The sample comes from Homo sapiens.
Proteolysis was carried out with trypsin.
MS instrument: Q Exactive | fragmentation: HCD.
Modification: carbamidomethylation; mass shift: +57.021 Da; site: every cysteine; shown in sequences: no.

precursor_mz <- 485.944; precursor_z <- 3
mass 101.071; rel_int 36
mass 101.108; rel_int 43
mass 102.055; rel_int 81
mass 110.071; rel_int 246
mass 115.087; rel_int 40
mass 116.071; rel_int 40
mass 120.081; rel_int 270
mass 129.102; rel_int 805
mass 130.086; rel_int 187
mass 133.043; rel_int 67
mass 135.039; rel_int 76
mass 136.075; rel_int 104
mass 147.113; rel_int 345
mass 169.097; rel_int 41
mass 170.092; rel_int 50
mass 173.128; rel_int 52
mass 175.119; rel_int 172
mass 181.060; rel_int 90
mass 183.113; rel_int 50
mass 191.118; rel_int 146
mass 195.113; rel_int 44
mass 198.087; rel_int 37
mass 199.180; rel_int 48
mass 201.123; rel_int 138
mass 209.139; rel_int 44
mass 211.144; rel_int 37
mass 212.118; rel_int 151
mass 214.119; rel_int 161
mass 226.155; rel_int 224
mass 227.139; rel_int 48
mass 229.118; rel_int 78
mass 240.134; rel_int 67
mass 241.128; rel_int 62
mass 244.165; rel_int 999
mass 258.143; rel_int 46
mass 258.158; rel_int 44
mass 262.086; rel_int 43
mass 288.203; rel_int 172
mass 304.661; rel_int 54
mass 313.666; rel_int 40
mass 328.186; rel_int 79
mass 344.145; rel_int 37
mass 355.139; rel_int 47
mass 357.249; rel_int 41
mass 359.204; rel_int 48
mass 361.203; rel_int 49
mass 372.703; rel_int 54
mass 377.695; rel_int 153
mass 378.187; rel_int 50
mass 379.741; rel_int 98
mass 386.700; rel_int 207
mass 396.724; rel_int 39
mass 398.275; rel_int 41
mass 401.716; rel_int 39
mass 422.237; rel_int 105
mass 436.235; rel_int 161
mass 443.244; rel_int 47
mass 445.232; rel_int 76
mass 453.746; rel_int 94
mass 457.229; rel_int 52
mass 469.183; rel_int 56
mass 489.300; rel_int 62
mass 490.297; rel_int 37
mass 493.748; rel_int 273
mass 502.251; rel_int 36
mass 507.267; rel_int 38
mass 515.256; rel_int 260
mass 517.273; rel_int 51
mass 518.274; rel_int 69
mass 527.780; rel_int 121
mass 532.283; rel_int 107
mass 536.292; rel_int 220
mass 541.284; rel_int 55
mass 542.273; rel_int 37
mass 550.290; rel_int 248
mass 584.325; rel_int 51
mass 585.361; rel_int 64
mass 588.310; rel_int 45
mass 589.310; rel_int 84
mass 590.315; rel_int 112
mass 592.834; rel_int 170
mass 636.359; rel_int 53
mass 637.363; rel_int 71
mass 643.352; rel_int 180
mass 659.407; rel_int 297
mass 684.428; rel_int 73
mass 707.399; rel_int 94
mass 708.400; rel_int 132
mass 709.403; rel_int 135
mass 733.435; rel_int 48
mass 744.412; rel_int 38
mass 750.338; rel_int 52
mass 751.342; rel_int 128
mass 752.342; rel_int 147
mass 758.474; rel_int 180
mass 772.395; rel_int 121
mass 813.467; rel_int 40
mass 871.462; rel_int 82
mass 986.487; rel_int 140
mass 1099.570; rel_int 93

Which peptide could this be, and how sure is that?
TREQKEVDLIPK (confidence 0.99)

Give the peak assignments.
| m/z | ion |
|---|---|
| 101.071 | Imm-Q |
| 101.108 | Imm-K |
| 102.055 | Imm-E |
| 129.102 | y1-H2O |
| 130.086 | y1-NH3 |
| 147.113 | y1 |
| 226.155 | y2-H2O |
| 227.139 | y2-NH3 |
| 241.128 | b2-NH3 |
| 244.165 | y2 |
| 258.158 | b2 |
| 313.666 | b5-NH3 2+ |
| 328.186 | int(VDL) |
| 344.145 | int(EVD) |
| 357.249 | y3 |
| 359.204 | a3 |
| 377.695 | b6-H2O 2+ |
| 378.187 | b6-NH3 2+ |
| 386.700 | b6 2+ |
| 436.235 | b7 2+ |
| 457.229 | int(EVDL) |
| 493.748 | b8 2+ |
| 515.256 | b4 |
| 541.284 | b9-H2O 2+ |
| 550.290 | b9 2+ |
| 585.361 | y5 |
| 643.352 | b5 |
| 684.428 | y6 |
| 772.395 | b6 |
| 813.467 | y7 |
| 871.462 | b7 |
| 986.487 | b8 |
| 1099.570 | b9 |

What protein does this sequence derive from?
WASH complex subunit 2A (WASHC2A, Q641Q2), residues 121 to 132; it is shared, with other genes numbering 1.

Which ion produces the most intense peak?
That peak, m/z 244.165, is y2: the last 2 residues (PK), charge 1+.

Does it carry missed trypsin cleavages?
2 altogether: after R2 and K5.

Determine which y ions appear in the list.
y1, y2, y3, y5, y6 and y7.